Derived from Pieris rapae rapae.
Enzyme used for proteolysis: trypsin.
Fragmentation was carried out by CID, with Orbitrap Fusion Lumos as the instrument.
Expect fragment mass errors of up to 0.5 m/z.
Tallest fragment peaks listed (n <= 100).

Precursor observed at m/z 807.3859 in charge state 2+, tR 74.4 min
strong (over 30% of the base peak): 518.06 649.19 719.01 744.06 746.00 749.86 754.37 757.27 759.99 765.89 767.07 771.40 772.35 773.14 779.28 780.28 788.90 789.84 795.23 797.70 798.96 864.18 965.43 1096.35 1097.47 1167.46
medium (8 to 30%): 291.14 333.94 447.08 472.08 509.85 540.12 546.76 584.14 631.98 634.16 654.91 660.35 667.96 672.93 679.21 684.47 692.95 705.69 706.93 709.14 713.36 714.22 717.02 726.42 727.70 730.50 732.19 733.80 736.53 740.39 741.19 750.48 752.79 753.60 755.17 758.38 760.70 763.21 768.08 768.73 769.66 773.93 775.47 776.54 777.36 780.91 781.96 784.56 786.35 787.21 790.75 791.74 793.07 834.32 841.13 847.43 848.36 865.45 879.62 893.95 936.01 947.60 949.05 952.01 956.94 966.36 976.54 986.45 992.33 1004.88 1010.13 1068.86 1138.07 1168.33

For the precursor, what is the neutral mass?
Applying (m/z − 1.00728) × 2 yields 1612.757 Da.

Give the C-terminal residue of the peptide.
The residue is lysine (K).

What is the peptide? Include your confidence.
FEGLAMTTNMNLGSK, 99%

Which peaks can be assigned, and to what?
291.14 y3
763.21 y7
864.18 y8
965.43 y9
1096.35 y10
1167.46 y11
333.94 b3
447.08 b4
732.19 b7-18
518.06 b5 or y5
649.19 y6 or b6
966.36 y9+i
1097.47 y10+i
1168.33 y11+i

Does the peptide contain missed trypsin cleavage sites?
The peptide contains none.

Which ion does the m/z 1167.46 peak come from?
mz=1167.46; ion=y11; description=the last 11 residues (AMTTNMNLGSK), charge 1+

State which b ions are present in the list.
b3 and b4.